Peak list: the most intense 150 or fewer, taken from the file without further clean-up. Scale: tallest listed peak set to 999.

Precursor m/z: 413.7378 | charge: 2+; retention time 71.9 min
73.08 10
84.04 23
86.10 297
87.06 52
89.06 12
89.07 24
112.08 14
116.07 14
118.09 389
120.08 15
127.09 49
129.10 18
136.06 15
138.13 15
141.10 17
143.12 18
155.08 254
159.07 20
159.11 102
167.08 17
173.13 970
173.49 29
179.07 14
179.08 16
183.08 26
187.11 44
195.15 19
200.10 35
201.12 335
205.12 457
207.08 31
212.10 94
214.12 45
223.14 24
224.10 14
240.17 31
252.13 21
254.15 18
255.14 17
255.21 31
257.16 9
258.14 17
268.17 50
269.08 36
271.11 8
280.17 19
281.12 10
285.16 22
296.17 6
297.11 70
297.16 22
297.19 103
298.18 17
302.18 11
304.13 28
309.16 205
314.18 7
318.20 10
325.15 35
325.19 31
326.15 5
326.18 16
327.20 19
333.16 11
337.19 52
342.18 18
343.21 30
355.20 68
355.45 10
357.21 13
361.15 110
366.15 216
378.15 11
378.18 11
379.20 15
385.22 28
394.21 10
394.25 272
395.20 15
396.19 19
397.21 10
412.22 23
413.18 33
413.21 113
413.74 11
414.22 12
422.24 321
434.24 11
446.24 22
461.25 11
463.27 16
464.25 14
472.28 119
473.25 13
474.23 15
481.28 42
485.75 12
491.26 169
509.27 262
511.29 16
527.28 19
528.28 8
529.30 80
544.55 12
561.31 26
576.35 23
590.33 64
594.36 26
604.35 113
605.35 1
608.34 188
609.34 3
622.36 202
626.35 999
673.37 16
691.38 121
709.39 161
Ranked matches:
  SLPGPGLSV, 0.99
PTMs: none; Molecular formula: C37H63N9O12; Matched intensity: 73%; Bonds covered: 6 of 8; From protein: Serine/threonine-protein kinase D3 (PRKD3, O94806); Protein positions: 216-224; Organism: Homo sapiens; Precursor neutral mass: 825.461 Da; Order not shown by the fragments: S1-L2, P5-G6
Fragment matches: y1 +V 118.09 | y2 +S 205.12 | y3 +L 318.20 | y5 +PG 472.28 | y6 +G 529.30 | y7 +P 626.35 | b2 +SL 201.12 | b3 +P 298.18 | b4 +G 355.20 | b6 +PG 509.27 | b7 +L 622.36 | b8 +S 709.39 | y2-H2O 187.11 | y4-H2O 357.21 | y6-H2O 511.29 | y7-H2O 608.34 | b3-H2O 280.17 | b4-H2O 337.19 | b5-H2O 434.24 | b6-H2O 491.26 | b7-H2O 604.35 | b8-H2O 691.38 | a2 173.13 | a4 327.20 | a6 481.28 | a7 594.36 | precursor²⁺ 413.74 | internal-PG-CO 127.09 | internal-PG 155.08 | internal-GPG 212.10 | internal-PGP 252.13 | internal-GLS 258.14 | internal-LPG 268.17 | internal-PGPG 309.16 | internal-GPGL 325.19 | internal-PGPGL 422.24 | L/I immonium 86.10 | b7-H2O iso1 605.35 | y7-H2O iso1 609.34

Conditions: The sample originates from Homo sapiens. Experimental condition: run type: fraction series; strain: SK-N-MC expressing HLA-A*02:01; material: cells; health: Ewing sarcoma; treatment: untreated; extract: HLA class I peptides (bb7.2 immunoprecipitation); fraction: 10. Peptides analyzed as is, no protease digest. Note that the instrument was Orbitrap Fusion.